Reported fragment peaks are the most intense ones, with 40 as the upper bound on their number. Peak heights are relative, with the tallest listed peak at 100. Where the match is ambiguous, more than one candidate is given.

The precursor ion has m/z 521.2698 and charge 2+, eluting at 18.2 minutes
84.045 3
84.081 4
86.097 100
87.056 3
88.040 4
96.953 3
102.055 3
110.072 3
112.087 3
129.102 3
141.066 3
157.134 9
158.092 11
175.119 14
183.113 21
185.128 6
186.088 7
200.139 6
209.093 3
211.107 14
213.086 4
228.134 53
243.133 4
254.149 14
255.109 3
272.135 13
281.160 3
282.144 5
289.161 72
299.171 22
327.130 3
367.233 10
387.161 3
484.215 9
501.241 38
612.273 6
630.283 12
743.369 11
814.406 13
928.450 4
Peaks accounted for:
- 84.045: imm(E-H2O)
- 86.097: imm(L/I)
- 87.056: imm(N)
- 88.040: imm(D)
- 102.055: imm(E)
- 112.087: imm(R-NH3)
- 157.134: int. AL-CO
- 158.092: y1-NH3
- 175.119: y1
- 185.128: int. AL
- 186.088: int. NA
- 200.139: a2
- 211.107: b2-NH3
- 213.086: int. PD
- 228.134: b2
- 243.133: int. LE
- 272.135: y2-NH3
- 281.160: b3-H2O
- 282.144: b3-NH3
- 289.161: y2
- 299.171: b3
- 327.130: int. PDN
- 387.161: y3-NH3
- 484.215: y4-NH3
- 501.241: y4
- 612.273: y5-H2O
- 630.283: y5
- 743.369: y6
- 814.406: y7
- 928.450: y8
Proposed sequence: LNALEPDNR
Reliability: 99%
Mods: none | Share of listed intensity explained: 87% | Bonds covered: 7 of 8 | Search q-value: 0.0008

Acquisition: For digestion, trypsin was used. MS/MS fragmentation: HCD.